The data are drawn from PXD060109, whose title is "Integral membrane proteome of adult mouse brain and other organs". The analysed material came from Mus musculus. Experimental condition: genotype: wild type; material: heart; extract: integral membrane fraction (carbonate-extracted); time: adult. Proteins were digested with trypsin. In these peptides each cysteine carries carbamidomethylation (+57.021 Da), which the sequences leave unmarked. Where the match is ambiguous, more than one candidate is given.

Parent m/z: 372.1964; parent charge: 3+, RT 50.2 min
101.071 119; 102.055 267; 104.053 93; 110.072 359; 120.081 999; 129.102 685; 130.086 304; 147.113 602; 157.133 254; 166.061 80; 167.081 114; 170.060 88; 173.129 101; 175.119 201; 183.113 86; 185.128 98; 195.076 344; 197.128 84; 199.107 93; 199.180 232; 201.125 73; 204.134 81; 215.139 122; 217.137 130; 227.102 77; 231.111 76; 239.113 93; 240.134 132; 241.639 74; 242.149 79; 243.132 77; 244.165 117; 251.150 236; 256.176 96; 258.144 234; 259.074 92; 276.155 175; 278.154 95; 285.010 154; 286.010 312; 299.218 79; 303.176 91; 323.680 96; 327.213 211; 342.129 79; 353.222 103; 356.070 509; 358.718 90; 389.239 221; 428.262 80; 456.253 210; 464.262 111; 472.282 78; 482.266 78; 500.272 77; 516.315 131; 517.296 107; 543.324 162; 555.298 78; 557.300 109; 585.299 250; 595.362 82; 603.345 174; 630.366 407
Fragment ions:
mz,ion
147.113,y1 +K
244.165,y2 +P
241.639,y4^2 +HT
129.102,y1-H2O
130.086,y1-NH3
464.262,y4-H2O
259.074,b2-NH3
101.071,a1
104.053,Imm-M
110.072,Imm-H
Rank 1: QM(ox)MLIHTPK (0.80); else QMM(ox)LIHTPK (0.20)
Observed mass: 1113.567 Da
Probably co-isolated: RVAEELALEQAKK/4 at m/z 371.97, with b2 256.176, b3 327.213, b4 456.253, b5 585.299, y5 603.345